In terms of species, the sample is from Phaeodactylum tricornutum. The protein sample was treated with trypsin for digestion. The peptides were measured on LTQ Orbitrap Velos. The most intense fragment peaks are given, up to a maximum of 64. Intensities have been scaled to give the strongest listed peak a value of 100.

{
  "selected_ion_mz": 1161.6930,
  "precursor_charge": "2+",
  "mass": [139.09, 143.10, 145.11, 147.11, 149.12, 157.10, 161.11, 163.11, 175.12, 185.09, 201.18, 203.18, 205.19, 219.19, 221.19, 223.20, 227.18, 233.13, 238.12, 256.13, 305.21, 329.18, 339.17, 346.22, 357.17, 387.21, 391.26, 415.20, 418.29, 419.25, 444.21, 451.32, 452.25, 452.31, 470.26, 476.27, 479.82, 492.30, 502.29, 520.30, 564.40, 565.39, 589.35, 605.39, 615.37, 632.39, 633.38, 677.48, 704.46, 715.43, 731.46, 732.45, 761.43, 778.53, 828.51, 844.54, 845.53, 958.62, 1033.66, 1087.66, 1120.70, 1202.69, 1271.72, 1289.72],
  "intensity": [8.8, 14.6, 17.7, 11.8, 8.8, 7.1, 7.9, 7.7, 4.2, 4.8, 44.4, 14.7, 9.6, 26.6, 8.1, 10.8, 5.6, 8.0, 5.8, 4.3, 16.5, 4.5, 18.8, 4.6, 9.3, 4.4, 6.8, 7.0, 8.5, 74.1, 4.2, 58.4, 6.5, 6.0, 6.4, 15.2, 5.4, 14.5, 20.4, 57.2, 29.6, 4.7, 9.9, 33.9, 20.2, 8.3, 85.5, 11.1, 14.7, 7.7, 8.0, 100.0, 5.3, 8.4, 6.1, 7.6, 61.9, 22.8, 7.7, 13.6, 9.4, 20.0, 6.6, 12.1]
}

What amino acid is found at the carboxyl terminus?
Residue: lysine (K).

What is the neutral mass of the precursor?
Neutral mass: 2321.371 Da; formula: (m/z − 1.00728) × 2.

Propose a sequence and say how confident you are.
[iTRAQ8plex]-NTLVLLEDSPSATLLK[iTRAQ8plex], probability 99%

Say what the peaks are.
157.10 (int(SP-28)); 185.09 (int(SP)); 227.18 (int(LL)); 238.12 (int(PSA-18)); 256.13 (int(PSA)); 305.21 (cleaved tag); 357.17 (int(PSAT)); 391.26 (a1); 419.25 (b1); 451.32 (y1); 492.30 (a2); 502.29 (b2-18); 520.30 (b2); 564.40 (y2); 605.39 (a3); 615.37 (b3-18); 633.38 (b3); 677.48 (y3); 704.46 (a4); 715.43 (b4-17); 732.45 (b4); 778.53 (y4); 828.51 (b5-17); 845.53 (b5); 958.62 (b6); 1033.66 (y7); 1087.66 (b7); 1120.70 (y8); 1202.69 (b8); 1271.72 (b9-18); 1289.72 (b9)

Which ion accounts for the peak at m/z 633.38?
The ion b3 gives the peak at m/z 633.38; it corresponds to the first 3 residues (NTL), charge 1+.